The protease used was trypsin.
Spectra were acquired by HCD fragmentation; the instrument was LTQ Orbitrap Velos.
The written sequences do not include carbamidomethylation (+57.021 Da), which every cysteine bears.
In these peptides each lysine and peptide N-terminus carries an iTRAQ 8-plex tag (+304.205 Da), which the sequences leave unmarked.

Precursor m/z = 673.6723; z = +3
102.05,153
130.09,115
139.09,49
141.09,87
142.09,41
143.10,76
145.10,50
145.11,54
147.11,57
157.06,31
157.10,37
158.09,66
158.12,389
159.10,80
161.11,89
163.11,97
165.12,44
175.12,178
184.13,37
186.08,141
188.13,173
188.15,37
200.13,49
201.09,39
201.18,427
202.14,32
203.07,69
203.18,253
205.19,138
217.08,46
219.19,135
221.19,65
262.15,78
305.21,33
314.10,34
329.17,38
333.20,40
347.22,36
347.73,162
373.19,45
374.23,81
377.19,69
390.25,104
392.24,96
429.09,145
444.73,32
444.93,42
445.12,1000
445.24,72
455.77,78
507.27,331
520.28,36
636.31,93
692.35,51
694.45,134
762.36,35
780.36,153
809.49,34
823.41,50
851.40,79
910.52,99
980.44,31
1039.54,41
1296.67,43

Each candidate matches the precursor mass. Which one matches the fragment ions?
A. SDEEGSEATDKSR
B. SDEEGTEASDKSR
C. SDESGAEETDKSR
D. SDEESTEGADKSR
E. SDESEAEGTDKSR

C; SDESGAEETDKSR. Totals of matched b and y ions: 11 for A, 9 for B, 15 for C, 9 for D and 12 for E.

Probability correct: 0.99
Interpreted peaks:
- b(2), 507.27
- y(1), 175.12
- y(3)++, 347.73
- immonium E, 102.05
- b(5), 780.36
- y(3), 694.45
- y(5), 910.52
- b(1), 392.24
- b(3), 636.31
- b(6), 851.40
- y(5)++, 455.77
- y(2), 262.15
- y(1)-NH3, 158.09
- y(10)++, 692.35
- a(6), 823.41
- y(9), 1296.67
- y(6)++, 520.28
- b(5)-H2O, 762.36
- cleaved tag, 305.21
- b(7), 980.44